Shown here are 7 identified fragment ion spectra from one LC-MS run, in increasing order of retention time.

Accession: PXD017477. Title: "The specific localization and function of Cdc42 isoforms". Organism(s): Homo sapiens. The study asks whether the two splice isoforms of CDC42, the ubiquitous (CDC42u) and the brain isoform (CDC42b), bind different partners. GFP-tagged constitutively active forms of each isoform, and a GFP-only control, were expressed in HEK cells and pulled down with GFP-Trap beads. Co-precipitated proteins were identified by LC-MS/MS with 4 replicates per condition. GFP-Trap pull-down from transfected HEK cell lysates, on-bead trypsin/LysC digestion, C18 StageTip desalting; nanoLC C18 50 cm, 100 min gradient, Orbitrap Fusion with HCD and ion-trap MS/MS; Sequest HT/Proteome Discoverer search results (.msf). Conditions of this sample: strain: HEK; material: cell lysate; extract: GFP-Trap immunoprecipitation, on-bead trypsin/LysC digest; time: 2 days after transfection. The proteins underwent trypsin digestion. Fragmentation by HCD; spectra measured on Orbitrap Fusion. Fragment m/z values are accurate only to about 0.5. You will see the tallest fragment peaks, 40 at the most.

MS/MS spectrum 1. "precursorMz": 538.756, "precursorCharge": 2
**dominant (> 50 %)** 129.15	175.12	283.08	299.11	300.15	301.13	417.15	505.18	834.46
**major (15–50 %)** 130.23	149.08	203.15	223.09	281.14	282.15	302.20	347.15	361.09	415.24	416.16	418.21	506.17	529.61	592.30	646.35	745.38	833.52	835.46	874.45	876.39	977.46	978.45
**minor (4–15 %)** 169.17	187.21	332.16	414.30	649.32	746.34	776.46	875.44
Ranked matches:
1. VCEVDNELR 0.90
Observed mass: 1075.497 Da
Fragment annotation: y1 or a2 (175.12); b2 (203.15); b3 (332.16); y3 (417.15); prec-H2O^2+ (529.61); y5 (646.35); y6 (745.38); y7 (874.45); y7 iso1 (875.44); y8 (977.46); y8 iso1 (978.45)

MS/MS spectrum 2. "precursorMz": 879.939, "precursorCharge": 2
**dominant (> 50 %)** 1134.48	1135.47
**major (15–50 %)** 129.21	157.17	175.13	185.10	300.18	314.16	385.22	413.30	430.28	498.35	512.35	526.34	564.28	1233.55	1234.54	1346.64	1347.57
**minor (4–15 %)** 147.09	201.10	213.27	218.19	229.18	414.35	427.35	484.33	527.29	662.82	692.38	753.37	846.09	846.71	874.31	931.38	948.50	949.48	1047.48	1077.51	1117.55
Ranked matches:
1. LAEVLVGEQQQCQDAK 0.90
Observed mass: 1757.863 Da
Fragment annotation: y1-H2O (129.21); y1 (147.09); a2 (157.17); b2 (185.10); y2-NH3 (201.10); y2 (218.19); b3 (314.16); a4 (385.22); b4 (413.30); b4 iso1 (414.35); a5 (498.35); b5 (526.34); b5 iso1 (527.29); y5 (564.28); y6 (692.38); y8-NH3 (931.38); y8 (948.50); y9 (1077.51); y10-NH3 (1117.55); y10 (1134.48); y10 iso1 (1135.47); y11 (1233.55); y11 iso1 (1234.54); y12 (1346.64); y12 iso1 (1347.57)

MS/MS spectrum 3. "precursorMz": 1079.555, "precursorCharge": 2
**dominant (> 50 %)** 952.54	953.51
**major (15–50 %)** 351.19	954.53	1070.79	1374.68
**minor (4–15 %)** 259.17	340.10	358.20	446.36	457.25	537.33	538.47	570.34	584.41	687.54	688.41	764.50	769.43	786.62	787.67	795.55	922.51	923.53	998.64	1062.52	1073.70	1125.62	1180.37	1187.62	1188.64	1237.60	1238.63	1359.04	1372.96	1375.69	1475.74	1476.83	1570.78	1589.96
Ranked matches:
1. EEVVLLTHGDSVDKVADGFK 0.99
Calculated monoisotopic mass: 2157.0954 Da
Observed mass: 2157.095 Da
Order not fixed by the main ion series: G9-D13, K14-V15, A16-D17, G18-K20
Fragment annotation: b2 (259.17); b3-H2O (340.10); y3 (351.19); b3 (358.20); b4 (457.25); y5 (537.33); b5 (570.34); y7 (764.50); prec-H2O^2+ (1070.79); y12 (1237.60); y12 iso1 (1238.63); y13 (1374.68); y13 iso1 (1375.69); y14 (1475.74); y14 iso1 (1476.83); y15-H2O (1570.78)

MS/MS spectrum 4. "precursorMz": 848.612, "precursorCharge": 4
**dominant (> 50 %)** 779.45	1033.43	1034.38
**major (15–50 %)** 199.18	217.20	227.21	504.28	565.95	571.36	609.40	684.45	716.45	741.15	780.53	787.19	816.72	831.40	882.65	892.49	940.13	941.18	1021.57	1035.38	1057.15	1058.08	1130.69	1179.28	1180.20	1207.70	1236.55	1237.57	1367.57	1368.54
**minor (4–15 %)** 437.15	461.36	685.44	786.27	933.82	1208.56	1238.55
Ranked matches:
1. MRSEPDDSDPFSFDGPEIMGCTGCQIDWKK 0.90
Observed mass: 3390.419 Da
Fragment annotation: y3 (461.36); b4 (504.28); b10^2+ (565.95); b6 (716.45); y21^3+ (787.19); b7 (831.40); b9 (1033.43); b9 iso1 (1034.38); b10 (1130.69); y21^2+ (1180.20); b23^2+ (1236.55)

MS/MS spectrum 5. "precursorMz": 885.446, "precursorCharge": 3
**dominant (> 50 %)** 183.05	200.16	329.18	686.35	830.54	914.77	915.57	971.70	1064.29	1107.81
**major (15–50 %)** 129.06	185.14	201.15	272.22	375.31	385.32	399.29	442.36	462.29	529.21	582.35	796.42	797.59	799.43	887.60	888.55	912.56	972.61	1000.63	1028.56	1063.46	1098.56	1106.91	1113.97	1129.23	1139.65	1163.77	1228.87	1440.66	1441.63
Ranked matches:
1. AQELSALLGCEVDADQVILSHSPMK 0.90
Observed mass: 2653.316 Da
Fragment annotation: y1-H2O (129.06); b2 (200.16); b3 (329.18); y3 (375.31); b4 (442.36); y4 (462.29); b5 (529.21); b6-H2O or y5-NH3 (582.35); y6 (686.35); y7 (799.43); y8 (912.56); y17^2+ (914.77); y18^2+ (971.70); y20^2+ (1063.46); y21^2+ (1106.91); y10 (1139.65); y22^2+ (1163.77); y13 (1440.66); y13 iso1 (1441.63)

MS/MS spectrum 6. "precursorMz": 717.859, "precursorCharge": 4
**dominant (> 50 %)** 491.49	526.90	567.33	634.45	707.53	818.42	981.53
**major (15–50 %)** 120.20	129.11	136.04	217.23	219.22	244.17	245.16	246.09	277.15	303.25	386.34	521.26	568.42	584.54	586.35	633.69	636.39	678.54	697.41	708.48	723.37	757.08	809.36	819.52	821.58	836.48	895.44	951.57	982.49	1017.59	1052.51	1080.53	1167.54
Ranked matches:
1. QIHEGASLPFFEVFVDAPLHVCEQR 0.90
Observed mass: 2867.407 Da
Fragment annotation: imm F (120.20); y2 (303.25); y6^2+ (386.34); y8^2+ (491.49); y9^2+ (526.90); y10^2+ (584.54); y5 (634.45); b6 (636.39); y12^2+ (707.53); b7 (723.37); y13^2+ (757.08); b8-H2O (818.42); b8-H2O iso1 (819.52); y14^2+ (821.58); b8 (836.48); y8 (981.53); y8 iso1 (982.49); y9 (1052.51); b10 (1080.53); y10 (1167.54)

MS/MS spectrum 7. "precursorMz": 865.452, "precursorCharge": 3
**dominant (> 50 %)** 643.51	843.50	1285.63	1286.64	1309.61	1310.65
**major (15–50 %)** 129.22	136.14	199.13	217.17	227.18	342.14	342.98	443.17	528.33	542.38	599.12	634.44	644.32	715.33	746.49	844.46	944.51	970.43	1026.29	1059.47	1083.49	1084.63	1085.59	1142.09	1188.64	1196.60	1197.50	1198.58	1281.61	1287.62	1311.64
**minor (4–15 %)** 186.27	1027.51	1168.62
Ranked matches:
1. GGDGPMCRPVILLPEDTPPFLELK 0.90
Observed mass: 2593.334 Da
Fragment annotation: b11^2+ (542.38); b12^2+ (599.12); y11^2+ (643.51); y6 (746.49); y7 (843.50); y8 (944.51); b10 (970.43); y9 (1059.47); b11 (1083.49); y10 (1188.64); b12 (1196.60); a13 (1281.61); y11 (1285.63); y11 iso1 (1286.64); b13 (1309.61); b13 iso1 (1310.65)